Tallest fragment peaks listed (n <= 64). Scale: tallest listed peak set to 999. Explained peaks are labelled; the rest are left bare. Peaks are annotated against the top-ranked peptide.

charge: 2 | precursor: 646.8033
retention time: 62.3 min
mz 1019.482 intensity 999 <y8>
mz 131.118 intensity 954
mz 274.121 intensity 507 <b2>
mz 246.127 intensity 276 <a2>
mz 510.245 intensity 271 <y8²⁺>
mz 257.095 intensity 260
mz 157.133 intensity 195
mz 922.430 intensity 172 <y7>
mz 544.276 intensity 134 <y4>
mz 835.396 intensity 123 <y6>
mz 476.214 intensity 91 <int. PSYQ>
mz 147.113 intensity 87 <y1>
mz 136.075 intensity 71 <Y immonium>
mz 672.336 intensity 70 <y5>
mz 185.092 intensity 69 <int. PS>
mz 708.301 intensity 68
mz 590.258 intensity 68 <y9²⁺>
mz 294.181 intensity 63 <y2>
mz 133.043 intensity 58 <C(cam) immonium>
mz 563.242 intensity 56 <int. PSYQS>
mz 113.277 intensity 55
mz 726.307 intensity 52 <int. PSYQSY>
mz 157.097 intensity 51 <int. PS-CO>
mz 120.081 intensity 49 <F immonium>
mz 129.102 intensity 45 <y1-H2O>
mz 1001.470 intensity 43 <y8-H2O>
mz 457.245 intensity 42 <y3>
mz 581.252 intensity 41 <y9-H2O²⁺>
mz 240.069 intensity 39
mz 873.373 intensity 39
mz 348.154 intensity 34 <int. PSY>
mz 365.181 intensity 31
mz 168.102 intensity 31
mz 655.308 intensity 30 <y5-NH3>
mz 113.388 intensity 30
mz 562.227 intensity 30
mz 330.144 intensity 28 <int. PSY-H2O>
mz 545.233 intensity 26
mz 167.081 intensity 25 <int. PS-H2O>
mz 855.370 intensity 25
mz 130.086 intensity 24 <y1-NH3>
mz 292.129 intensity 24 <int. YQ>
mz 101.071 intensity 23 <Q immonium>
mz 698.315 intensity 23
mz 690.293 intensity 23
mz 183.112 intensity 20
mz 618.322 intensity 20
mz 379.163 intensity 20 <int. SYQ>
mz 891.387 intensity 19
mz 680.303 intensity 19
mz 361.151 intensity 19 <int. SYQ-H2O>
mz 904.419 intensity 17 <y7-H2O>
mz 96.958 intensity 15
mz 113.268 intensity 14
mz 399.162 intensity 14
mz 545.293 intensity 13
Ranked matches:
- LC[Carbamidomethyl]PSYQSYFK 99%
Molecular formula: C60H85N13O17S; Monoisotopic mass: 1291.5907 Da; Precursor mass error: +1.0 ppm; Backbone bonds with an ion: 9 of 9; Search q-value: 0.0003; Precursor neutral mass: 1291.592 Da; Cleavage: one end was not made by the enzyme; Stretches of unproven order: none

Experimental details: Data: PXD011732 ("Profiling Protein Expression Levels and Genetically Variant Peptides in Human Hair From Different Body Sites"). Taxon: Homo sapiens. Hair shafts from four body sites of subjects were analysed by label-free shotgun proteomics to test whether protein profiles and genetically variant peptides depend on anatomic site. The aim is forensic identification of individuals and of the site of origin of hair. Peptides were produced with trypsin as the protease. Fragment spectra were generated by HCD and measured on Q Exactive.